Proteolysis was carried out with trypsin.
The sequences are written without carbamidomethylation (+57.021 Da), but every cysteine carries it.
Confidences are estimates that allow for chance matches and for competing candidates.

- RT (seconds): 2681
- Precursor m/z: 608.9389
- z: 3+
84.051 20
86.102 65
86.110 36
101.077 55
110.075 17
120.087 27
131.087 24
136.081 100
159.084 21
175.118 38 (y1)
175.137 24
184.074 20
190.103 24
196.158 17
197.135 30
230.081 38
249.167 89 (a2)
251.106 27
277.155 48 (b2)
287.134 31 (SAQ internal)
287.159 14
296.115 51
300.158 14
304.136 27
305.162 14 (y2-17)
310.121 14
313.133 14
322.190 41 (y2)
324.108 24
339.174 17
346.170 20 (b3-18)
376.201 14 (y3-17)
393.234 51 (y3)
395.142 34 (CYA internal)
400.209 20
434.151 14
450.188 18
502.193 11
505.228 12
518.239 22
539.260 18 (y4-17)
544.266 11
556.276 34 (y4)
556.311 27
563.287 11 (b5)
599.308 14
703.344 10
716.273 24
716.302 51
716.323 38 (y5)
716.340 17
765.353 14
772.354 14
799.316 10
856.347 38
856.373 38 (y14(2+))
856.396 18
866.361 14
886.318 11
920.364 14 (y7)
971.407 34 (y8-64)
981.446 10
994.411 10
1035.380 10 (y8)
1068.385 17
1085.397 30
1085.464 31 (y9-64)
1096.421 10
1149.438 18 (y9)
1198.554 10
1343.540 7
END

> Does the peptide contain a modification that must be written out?
Yes, it carries oxidation on M10.

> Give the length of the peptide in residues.
Its length is 15 residues.

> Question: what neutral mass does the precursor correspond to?
1823.795 Da, which is the difference m/z − 1.00728 multiplied by 3.

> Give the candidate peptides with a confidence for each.
1) IYSAQINDGM[Oxidation]CYAFR 0.99